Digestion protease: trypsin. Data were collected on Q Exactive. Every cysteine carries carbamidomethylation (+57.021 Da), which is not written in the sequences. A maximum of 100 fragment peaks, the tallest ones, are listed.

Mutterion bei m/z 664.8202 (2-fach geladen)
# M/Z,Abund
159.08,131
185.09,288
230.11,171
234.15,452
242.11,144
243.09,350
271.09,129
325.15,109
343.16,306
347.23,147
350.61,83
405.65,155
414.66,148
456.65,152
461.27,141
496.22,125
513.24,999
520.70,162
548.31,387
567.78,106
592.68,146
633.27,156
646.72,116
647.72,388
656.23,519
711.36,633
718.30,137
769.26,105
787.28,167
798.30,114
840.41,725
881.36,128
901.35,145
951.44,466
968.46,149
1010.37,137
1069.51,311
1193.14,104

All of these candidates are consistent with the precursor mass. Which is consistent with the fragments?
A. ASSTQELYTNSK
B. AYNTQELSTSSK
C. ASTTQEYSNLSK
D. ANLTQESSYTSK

C, i.e. ASTTQEYSNLSK. Matched b and y ion counts: 2 for A, 1 for B, 9 for C and 1 for D.

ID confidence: confident
What each peak is:
159.08 b2
230.11 int. TQ
234.15 y2
242.11 b3-H2O
343.16 b4-H2O
347.23 y3
461.27 y4
548.31 y5
711.36 y6
840.41 y7
951.44 y8-NH3
968.46 y8
1069.51 y9